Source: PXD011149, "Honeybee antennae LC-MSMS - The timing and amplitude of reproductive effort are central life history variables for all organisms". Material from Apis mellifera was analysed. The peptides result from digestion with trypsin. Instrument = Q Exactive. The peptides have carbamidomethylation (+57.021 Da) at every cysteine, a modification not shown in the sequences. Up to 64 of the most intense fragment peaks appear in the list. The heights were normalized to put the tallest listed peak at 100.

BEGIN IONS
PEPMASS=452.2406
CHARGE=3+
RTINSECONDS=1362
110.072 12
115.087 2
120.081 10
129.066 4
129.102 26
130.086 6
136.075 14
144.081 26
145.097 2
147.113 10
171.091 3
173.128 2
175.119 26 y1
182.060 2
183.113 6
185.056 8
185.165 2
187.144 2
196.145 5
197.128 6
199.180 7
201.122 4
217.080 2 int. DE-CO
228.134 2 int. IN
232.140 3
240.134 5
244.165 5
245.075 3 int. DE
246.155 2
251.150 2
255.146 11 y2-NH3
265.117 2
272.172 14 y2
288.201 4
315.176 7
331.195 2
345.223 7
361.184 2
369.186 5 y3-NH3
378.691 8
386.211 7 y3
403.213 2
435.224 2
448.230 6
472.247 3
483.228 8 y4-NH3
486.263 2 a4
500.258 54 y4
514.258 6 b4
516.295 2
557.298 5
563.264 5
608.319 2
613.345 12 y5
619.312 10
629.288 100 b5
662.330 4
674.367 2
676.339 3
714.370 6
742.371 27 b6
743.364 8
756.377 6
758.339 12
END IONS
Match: IRDEDLINNPR, 99%
Modifications: none
Elemental formula: C56H95N19O20
Theoretical neutral mass: 1353.7001 Da
Error: -0.1 ppm
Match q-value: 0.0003
Protein's organism: Apis mellifera